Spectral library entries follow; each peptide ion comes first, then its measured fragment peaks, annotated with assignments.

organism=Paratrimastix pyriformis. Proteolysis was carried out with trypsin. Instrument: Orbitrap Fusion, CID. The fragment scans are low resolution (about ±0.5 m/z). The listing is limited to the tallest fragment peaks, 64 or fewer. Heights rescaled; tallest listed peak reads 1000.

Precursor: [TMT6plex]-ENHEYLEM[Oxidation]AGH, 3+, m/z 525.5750
230.25   14
291.64   44
305.65   47 [b3++]
331.22   10
356.38   17
359.26   50 [b1]
370.21   142 [b4++]
371.13   10
418.80   12
431.14   17
437.74   19
448.18   11
451.08   13
451.79   83 [b5++]
452.52   17
473.15   31 [b2]
484.92   21
490.40   11
493.73   1000
494.83   48
495.95   12
498.68   39
502.42   10
504.34   194
507.96   58
509.00   19
510.15   54
513.97   35
514.76   17
516.71   123
519.71   86 [parent-H2O+++]
541.96   15
560.18   24 [y5]
572.79   14
609.01   23 [y10++]
610.21   34 [b3]
628.37   18
646.19   22 [b8++]
652.46   10
664.19   12
673.21   36 [y6]
678.49   14
681.54   12
692.41   38
710.31   50 [b10++]
716.38   15
739.43   10
836.47   63 [y7]
894.41   15
895.33   13
Confidence in the match: almost certain, 99%